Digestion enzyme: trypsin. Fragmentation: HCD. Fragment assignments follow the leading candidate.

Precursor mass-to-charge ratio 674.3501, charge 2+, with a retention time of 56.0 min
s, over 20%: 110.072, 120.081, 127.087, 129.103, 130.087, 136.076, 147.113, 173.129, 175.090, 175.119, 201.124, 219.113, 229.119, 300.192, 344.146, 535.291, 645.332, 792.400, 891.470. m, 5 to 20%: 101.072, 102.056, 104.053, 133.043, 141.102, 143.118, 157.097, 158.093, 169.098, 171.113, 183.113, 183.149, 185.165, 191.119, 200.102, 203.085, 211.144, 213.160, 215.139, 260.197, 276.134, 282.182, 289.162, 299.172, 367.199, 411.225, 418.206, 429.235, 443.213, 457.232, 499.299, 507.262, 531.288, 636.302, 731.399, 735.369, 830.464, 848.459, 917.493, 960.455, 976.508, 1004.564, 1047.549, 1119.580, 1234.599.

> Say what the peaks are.
imm E = 102.056 | imm F = 120.081 | y1-NH3 = 158.093 | y1 = 175.119 | int IV-CO = 185.165 | a2 = 201.124 | int IV = 213.160 | b2 = 229.119 | y2 = 289.162 | b3 = 344.146 | y3 = 418.206 | a4 = 429.235 | int DDIV = 443.213 | b4 = 457.232 | y4 = 531.288 | y5 = 645.332 | y6 = 792.400 | y7 = 891.470 | y9 = 1119.580 | y10 = 1234.599

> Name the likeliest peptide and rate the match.
IDDIVFNLENR 99%

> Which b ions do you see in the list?
b2, b3 and b4.

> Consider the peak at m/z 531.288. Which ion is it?
The peak at m/z 531.288 is y4: the last 4 residues (LENR), charge 1+.